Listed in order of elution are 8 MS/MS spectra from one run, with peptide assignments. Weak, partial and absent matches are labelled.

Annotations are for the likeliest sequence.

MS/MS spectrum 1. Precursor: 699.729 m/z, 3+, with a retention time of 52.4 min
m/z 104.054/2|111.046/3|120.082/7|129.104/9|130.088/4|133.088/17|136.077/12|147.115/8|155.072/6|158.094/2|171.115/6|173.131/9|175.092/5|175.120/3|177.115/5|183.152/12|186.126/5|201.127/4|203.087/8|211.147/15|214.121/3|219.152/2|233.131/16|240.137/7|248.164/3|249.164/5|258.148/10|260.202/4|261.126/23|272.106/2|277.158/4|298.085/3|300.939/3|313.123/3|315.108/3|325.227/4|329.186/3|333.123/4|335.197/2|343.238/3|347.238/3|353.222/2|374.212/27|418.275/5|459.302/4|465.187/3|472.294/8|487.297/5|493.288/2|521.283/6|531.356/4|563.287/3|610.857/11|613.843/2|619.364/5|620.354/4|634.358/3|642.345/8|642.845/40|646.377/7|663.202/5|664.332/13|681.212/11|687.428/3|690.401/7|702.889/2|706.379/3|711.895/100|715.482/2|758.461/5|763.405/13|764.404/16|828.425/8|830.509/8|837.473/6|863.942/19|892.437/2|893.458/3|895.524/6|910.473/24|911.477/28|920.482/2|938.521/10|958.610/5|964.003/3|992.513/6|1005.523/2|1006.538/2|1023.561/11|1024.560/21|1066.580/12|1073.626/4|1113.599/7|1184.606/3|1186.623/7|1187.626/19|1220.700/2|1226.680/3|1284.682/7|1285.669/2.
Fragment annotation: no ion series assigned
Best match: unidentified

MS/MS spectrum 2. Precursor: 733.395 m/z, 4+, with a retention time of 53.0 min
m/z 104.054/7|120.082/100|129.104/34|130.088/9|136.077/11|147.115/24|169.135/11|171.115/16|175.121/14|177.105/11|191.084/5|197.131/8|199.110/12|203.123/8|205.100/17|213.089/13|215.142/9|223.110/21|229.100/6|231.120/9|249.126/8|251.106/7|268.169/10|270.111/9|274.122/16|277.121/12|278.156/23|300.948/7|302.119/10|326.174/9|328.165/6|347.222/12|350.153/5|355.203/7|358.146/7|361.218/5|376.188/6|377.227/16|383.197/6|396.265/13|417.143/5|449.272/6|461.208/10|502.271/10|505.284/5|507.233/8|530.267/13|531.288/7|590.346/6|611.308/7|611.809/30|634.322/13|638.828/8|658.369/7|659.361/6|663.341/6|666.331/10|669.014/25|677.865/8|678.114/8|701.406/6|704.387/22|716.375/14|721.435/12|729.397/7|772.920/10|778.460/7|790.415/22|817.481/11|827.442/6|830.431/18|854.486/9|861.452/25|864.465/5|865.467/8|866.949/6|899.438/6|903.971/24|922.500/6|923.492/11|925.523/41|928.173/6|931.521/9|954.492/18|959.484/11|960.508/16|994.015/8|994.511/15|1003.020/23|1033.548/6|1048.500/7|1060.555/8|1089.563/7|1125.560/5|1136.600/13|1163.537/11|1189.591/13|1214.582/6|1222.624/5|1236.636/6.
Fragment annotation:
y1 +K	147.115
y2 +M	278.156
y3 +V	377.227
y5 +NV	590.346
y6 +N	704.387
y8 +NI	931.521
y9 +E	1060.555
y10 +E	1189.591
y11^2 +K	659.361
y12^2 +N	716.375
y13^2 +I	772.920
y14^2 +D	830.431
y15^2 +F	903.971
y16^2 +T	954.492
y17^2 +P	1003.020
y17^3	669.014
y20^2 +PVA	1136.600
y25^3	928.173
b2 +FG	205.100
b5 +PDL	530.267
b6 +K	658.369
b8 +PV	854.486
b9 +A	925.523
y1-18	129.104
y1-17	130.088
y17-18^2	994.015
y17-17^2	994.511
a2	177.105
a5	502.271
int(PV-28)	169.135
int(VA)	171.115
int(PV)	197.131
int(PT)	199.110
int(VM-28)	203.123
int(PD)	213.089
int(VM)	231.120
int(TF)	249.126
int(PVA)	268.169
int(GPD)	270.111
int(PDL)	326.174
int(NNV)	328.165
int(GPDL)	383.197
int(KPVA)	396.265
int(PTFD)	461.208
imm. M	104.054
imm. F	120.082
Best match: FGPDLKPVAPTFDINKEENINNVVMK with an M+1 precursor
How sure: secure, 99%
Share of listed intensity explained: 58%
Organism: Leuconostoc gelidum
Order not shown by the fragments: P3-L5, P7-V8, N19-I20, N22-V23

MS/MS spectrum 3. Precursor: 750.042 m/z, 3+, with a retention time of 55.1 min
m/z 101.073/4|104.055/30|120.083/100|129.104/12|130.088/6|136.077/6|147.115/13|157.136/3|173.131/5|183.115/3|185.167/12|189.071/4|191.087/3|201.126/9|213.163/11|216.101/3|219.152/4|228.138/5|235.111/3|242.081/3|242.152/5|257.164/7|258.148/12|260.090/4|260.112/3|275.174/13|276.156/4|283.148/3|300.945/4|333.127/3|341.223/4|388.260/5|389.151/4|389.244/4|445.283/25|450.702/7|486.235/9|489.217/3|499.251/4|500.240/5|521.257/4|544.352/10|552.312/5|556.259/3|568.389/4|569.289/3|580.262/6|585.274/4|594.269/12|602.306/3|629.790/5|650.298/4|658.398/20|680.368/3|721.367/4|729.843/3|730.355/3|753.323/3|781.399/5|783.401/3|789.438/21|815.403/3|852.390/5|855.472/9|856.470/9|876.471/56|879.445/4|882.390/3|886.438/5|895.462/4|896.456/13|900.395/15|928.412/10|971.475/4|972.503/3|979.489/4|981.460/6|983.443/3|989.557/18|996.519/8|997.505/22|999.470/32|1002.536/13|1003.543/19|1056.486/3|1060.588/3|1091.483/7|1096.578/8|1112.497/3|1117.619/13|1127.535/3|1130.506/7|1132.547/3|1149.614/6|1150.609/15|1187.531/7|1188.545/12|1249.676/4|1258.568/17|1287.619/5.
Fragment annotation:
y1 +K	147.115
y2 +Q	275.174
y3 +I	388.260
y4 +G	445.283
y5 +V	544.352
y6 +N	658.398
y7 +M	789.438
y8 +S	876.471
y9 +L	989.557
y10 +A	1060.588
y11 +G	1117.619
b5	569.289
b8 +TDD	900.395
b8^2	450.702
b9 +V	999.470
b9^2	500.240
b10 +M	1130.506
b11 +G	1187.531
b11^2	594.269
b12 +A	1258.568
b12^2	629.790
b14^2 +LS	729.843
b16^2 +MN	852.390
y1-18	129.104
y1-17	130.088
y2-18	257.164
y2-17	258.148
b8-18	882.390
b9-18	981.460
b10-18	1112.497
a9	971.475
int(LS-28)	173.131
int(LS-18)	183.115
int(MG)	189.071
int(LS)	201.126
int(IN)	228.138
int(IQ)	242.152
int(MGA)	260.112
int(SMN)	333.127
imm. Q	101.073
imm. M	104.055
imm. F	120.083
Best match: FGINHTDDVMGALSMNVGIQK with an M+1 precursor
How sure: secure, 99%
Share of listed intensity explained: 61%
Order not shown by the fragments: F1-H5, T6-D8

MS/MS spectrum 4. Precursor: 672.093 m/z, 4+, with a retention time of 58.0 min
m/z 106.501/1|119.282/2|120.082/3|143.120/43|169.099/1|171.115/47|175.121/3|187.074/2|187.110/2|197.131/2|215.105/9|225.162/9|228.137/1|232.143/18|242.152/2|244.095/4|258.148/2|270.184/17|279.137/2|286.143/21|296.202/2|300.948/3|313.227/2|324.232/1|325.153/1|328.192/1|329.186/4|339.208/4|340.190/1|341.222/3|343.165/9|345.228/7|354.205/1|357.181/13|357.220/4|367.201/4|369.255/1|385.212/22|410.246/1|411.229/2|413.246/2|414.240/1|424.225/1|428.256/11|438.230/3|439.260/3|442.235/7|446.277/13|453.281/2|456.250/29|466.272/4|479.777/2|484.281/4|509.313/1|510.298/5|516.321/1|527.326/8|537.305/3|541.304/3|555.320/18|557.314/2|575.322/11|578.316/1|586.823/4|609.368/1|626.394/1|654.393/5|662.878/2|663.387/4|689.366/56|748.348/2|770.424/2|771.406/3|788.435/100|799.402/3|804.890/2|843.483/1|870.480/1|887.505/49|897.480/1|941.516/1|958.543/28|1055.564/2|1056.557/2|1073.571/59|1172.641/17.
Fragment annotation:
y4	516.321
y5 +F	663.387
b3 +TSP	286.143
b12^2	748.348
b13^2 +I	804.890
y10-17	1172.641
y10-17^2	586.823
a3	258.148
imm. F	120.082
Best match: TSPHFDFLSHYYIVNEAFLQQK with an M+1 precursor
How sure: outside chance, 35%

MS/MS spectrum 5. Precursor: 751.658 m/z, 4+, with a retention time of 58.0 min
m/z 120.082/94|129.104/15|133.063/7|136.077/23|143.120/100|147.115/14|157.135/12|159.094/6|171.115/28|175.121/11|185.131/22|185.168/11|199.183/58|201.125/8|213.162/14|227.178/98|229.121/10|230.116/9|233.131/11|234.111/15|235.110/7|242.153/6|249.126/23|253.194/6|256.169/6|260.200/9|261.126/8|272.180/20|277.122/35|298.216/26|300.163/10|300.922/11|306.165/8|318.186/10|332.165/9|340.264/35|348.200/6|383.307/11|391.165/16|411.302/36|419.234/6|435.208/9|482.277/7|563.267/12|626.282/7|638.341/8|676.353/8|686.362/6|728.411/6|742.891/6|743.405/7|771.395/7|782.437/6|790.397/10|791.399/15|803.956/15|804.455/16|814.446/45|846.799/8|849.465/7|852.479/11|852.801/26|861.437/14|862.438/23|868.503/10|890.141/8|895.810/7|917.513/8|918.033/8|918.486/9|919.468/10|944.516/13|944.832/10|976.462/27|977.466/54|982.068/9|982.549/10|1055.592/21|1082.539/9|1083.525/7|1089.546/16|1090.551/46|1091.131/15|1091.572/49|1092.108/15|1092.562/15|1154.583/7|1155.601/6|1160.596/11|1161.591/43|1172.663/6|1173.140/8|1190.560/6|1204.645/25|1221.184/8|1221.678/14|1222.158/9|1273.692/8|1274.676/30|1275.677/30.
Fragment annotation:
y1 +K	147.115
y2 +L	260.200
y14^2	803.956
y17^2 +EVK	982.068
y18^2 +F	1055.592
y21^2 +PYA	1221.184
y21^3	814.446
y22^3 +N	852.479
y24^3 +FE	944.516
b2 +GI	171.115
b3 +F	318.186
y1-18	129.104
a2	143.120
int(IAL)	298.216
int(PYA)	332.165
int(FEN)	391.165
int(IALL)	411.302
int(KPQQ)	482.277
imm. F	120.082
imm. Y	136.077
y14^2 13C	804.455
y21^2 13C	1221.678
Best match: GIFENPYAFEVKPQQHTLEESIALLK with an M+2 precursor
How sure: uncertain, 60%

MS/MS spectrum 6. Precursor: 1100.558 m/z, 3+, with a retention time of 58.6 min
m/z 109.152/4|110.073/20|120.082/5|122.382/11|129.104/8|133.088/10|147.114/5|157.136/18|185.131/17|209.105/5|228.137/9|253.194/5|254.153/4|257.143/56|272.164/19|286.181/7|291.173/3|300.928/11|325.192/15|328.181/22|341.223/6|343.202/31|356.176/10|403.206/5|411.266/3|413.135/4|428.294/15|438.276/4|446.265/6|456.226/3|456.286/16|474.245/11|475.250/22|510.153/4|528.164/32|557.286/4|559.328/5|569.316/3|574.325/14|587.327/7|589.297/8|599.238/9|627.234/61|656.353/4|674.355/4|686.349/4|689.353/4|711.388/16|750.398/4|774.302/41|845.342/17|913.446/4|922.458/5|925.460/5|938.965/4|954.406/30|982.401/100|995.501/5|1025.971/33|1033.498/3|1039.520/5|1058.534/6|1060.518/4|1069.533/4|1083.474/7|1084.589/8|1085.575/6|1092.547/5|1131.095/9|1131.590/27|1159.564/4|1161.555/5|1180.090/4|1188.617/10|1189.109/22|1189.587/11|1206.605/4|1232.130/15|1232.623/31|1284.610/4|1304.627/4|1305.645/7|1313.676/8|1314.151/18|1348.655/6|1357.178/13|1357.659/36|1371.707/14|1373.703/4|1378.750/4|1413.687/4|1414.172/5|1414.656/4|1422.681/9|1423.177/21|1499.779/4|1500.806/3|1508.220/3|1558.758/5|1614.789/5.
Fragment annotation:
y1 +K	147.114
y4 +ALD	446.265
y5 +Q	574.325
y6 +H	711.388
y8 +SD	913.446
y9 +F	1060.518
y10 +T	1161.555
y12 +PI	1371.707
y12^2	686.349
y13 +K	1499.779
y13^2	750.398
y14 +D	1614.789
y16^2 +FD	938.965
y17^2 +L	995.501
y20^2 +GTI	1131.095
y21^2 +N[Deamidated]	1188.617
y22^2 +S	1232.130
y24^2 +SY	1357.178
y25^2 +M	1422.681
b2 +AI	185.131
b3 +T	286.181
b4 +G	343.202
b5 +L	456.286
b6 +M	587.327
b7 +S	674.355
y1-18	129.104
y5-17	557.286
y21-17^2	1180.090
y23-18^2	1304.627
y24-17^2	1348.655
y25-18^2	1413.687
y25-17^2	1414.172
b4-18	325.192
b5-18	438.276
b6-18	569.316
b7-18	656.353
a2	157.136
int(ITG-18)	254.153
int(ITG)	272.164
int(TGLM)	403.206
imm. H	110.073
imm. F	120.082
y21^2 13C	1189.109
y22^2 13C	1232.623
y25^2 13C	1423.177
Best match: AITGLMSYSN[Deamidated]GTILFDDKPITFSDHQALDK
How sure: probable, 90%
Share of listed intensity explained: 37%
Order not shown by the fragments: A1-I2, G11-I13, F15-D16, P19-I20, S23-D24, A27-D29

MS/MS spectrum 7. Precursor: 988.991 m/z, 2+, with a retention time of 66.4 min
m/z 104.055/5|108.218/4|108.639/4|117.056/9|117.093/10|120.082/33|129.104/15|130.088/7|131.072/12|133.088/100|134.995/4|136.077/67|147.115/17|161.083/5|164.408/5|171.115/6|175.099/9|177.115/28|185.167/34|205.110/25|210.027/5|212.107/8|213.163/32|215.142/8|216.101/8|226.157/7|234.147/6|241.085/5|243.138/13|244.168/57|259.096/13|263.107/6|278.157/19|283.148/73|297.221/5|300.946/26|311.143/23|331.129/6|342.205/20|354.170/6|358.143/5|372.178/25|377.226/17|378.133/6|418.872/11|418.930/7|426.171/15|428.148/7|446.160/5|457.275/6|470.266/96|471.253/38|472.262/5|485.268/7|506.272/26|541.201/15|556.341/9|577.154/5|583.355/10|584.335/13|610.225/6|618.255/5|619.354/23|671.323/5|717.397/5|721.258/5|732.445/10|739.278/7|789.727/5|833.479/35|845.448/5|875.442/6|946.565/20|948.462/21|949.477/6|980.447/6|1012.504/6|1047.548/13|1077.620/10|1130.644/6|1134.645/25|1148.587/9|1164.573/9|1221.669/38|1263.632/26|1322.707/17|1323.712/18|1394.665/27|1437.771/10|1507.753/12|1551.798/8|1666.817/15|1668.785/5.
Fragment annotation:
y1 +K	147.115
y2 +M	278.157
y3 +V	377.226
y4 +E	506.272
y5 +L	619.354
y6 +L	732.445
y7 +T	833.479
y8 +I	946.565
y9 +M	1077.620
y10 +G	1134.645
y11 +S	1221.669
y12 +T	1322.707
y14 +N[Deamidated]N	1551.798
y15 +D	1666.817
b2 +YF	311.143
b3 +D	426.171
b4 +N[Deamidated]	541.201
y1-18	129.104
y1-17	130.088
b6-17	739.278
a2	283.148
int(N[Deamidated]NT)	331.129
int(LEV)	342.205
int(FDN[Deamidated])	378.133
int(DN[Deamidated]NT)	446.160
imm. M	104.055
imm. F	120.082
imm. Y	136.077
y12 13C	1323.712
Best match: YFDN[Deamidated]NTSGMITLLEVMK
How sure: favoured, 80%
Close rivals: YFDNN[Deamidated]TSGMITLLEVMK (outside chance, 10%)
The peaks do not settle the modification site.

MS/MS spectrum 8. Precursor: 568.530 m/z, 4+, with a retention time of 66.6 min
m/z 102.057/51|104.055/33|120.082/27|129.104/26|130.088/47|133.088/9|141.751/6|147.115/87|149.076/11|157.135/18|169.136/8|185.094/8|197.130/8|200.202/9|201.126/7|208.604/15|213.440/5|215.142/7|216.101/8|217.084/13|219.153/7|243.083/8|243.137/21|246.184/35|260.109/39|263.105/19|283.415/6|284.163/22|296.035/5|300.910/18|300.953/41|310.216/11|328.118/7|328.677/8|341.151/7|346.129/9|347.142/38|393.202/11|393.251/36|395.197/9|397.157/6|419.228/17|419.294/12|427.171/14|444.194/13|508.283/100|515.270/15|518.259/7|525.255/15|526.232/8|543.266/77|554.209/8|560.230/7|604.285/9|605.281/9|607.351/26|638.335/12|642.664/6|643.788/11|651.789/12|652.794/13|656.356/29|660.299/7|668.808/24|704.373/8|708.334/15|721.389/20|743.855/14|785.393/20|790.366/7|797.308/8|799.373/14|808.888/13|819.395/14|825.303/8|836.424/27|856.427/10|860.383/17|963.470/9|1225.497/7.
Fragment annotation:
y1 +K	147.115
y2 +V	246.184
y3 +F	393.251
y3^2	197.130
y4 +D	508.283
y5 +V	607.351
y6 +N	721.389
y7 +D	836.424
y11^2	651.789
y12^2 +L	708.334
y13^2 +A	743.855
b2 +MQ	260.109
b3 +S	347.142
b4 +P	444.194
b5 +V	543.266
b6 +L	656.356
b7 +E	785.393
b8 +A	856.427
y1-18	129.104
y1-17	130.088
y6-17	704.373
y7-17	819.395
y14-18^2	799.373
b2-17	243.083
b4-17	427.171
b5-18	525.255
b5-17	526.232
b6-18	638.335
a5	515.270
int(SP)	185.094
int(LS)	201.126
int(LE-28)	215.142
int(QS)	216.101
int(LE)	243.137
int(DF)	263.105
int(SPV)	284.163
int(PVL)	310.216
imm. E	102.057
imm. M	104.055
imm. F	120.082
Best match: MQSPVLEALSEEVDNVDFVK plus a sodium ion in place of a proton (+21.982 Da), site not determined
How sure: probable, 90%

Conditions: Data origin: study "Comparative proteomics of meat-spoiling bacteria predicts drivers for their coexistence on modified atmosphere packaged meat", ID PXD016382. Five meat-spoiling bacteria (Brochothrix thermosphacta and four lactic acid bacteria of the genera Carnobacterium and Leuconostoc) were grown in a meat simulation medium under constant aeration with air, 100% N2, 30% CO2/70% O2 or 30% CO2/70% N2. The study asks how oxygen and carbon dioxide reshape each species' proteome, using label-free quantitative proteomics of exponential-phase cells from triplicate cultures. The digesting enzyme was trypsin. Precursors were fragmented using HCD; instrument: Q Exactive HF-X.